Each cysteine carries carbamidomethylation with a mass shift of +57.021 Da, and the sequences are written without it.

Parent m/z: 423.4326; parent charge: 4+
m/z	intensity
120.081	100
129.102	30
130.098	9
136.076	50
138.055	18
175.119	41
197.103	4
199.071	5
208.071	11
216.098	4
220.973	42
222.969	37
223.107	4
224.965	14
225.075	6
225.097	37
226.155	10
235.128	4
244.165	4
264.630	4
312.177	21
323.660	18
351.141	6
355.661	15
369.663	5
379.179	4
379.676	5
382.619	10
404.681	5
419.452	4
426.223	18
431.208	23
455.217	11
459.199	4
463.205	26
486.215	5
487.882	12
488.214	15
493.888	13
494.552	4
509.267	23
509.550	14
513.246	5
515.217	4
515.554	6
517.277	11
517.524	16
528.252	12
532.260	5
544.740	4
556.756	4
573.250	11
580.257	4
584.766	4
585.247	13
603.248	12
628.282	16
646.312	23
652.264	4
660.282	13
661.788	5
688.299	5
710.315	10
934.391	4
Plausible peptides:
1) FSHSGSYSQHM(+15.99)NHR (secure)
Chemical formula: C70H99N25O23S; Matched intensity: 49%; Measured neutral mass: 1689.701 Da; Residues whose order the peaks leave open: G5-S6, S8-Q9
Annotation: {"immonium F": 120.081, "immonium Y": 136.076, "y1": 175.119, "y2": 312.177, "y5-CH4SO++": 323.660, "y5++": 355.661, "y3": 426.223, "y7-CH4SO++": 431.208, "b4": 459.199, "y7++": 463.205, "y12+++": 486.215, "y13+++": 515.217, "y13+++ isotope": 515.554, "y8++": 544.740, "y4": 573.250, "b6-H2O": 585.247, "b6": 603.248, "y11-CH4SO++": 628.282, "y5-CH4SO": 646.312, "y11++": 660.282, "y5": 710.315}

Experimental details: The origin of the sample is Homo sapiens. Conditions of this sample: method: label-free. Enzyme used for proteolysis: trypsin. The spectra were recorded with HCD fragmentation.